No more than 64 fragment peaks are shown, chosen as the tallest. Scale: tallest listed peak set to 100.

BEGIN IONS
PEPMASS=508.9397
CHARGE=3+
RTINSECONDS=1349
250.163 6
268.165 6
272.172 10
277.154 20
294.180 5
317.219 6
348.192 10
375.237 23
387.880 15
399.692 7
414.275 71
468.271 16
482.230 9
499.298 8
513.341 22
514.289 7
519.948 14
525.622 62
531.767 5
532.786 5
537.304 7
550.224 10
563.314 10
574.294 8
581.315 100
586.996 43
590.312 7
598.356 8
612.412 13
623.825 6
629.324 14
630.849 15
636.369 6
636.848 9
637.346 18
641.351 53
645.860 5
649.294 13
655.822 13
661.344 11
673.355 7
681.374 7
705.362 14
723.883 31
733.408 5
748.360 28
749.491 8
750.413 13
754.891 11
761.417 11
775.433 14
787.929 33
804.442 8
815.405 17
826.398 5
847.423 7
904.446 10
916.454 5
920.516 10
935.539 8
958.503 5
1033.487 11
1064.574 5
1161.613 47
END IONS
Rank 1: YAQELGLNVDKFK, 0.90
Chemical formula: C70H109N17O21 | Monoisotopic mass: 1523.7984 Da | Precursor mass error: -0.7 ppm | Intensity explained: 10% | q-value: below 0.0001 | From protein: Thioredoxin domain-containing protein (HNV28_28560, A0A7Y4IMZ1) | Protein positions: 579-591 | Order taken from the database: Q3-L5, G6-L7, D10-K11, F12-K13
Matched peaks:
| m/z | ion |
|---|---|
| 294.180 | y_2+ |
| 537.304 | y_4+ |
| 636.369 | y_5+ |
| 750.413 | y_6+ |
| 920.516 | y_8+ |
| 645.860 | y_11++ |
| 681.374 | y_12++ |
| 277.154 | y_2-NH3+ |
| 636.848 | y_11-H2O++ |
| 637.346 | y_11-NH3++ |
Further peaks fit a co-eluting peptide: LYAIKGEVPEGEHVVPLGK (4+), giving y_3+ 317.219, b_3+ 348.192, y_5+ 513.341, b_7+ 775.433, y_10+ 1064.574

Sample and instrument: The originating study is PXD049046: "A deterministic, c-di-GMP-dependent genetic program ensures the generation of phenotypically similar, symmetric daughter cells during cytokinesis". The sample was taken from Myxococcus xanthus. Recorded for this sample: material: cells; treatment: biotin 100 µM and cephalexin 35 µg/ml; time: 4 h; medium: 1% CTT liquid medium; extract: streptavidin enrichment of biotinylated proteins, on-bead tryptic digest. Peptides were produced with trypsin as the protease. MS/MS on Orbitrap Exploris 480, fragmentation by HCD.